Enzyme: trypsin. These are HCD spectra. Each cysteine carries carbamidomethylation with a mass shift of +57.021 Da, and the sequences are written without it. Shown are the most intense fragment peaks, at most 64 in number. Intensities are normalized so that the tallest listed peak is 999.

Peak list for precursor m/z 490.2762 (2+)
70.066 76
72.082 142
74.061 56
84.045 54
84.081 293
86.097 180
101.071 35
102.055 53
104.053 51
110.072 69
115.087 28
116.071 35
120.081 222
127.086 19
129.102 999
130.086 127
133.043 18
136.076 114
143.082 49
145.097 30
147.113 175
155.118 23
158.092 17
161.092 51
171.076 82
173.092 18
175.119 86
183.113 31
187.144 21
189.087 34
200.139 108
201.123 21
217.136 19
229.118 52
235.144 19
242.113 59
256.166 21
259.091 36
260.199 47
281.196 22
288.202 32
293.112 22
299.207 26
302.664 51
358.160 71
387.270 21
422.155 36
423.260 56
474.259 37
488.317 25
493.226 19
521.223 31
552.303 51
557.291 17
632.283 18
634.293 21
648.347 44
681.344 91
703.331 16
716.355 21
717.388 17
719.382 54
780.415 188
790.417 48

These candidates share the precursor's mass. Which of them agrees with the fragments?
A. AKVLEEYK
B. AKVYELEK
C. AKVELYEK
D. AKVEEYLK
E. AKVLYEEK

It's D: AKVEEYLK. How many b and y ions does each candidate match? 5 for A, 5 for B, 6 for C, 9 for D and 5 for E.

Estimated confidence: 99%
Matched peaks:
129.10  y1-H2O
84.08  immonium K-NH3
780.42  y6
86.10  immonium L/I
147.11  y1
72.08  immonium V
130.09  y1-NH3
136.08  immonium Y
200.14  b2
681.34  y5
358.16  internal VEE
423.26  y3
84.05  immonium E-H2O
102.06  immonium E
552.30  y4
260.20  y2
422.16  internal EEY
183.11  b2-NH3
521.22  internal VEEY
299.21  b3
281.20  b3-H2O
557.29  b5
703.33  b6-NH3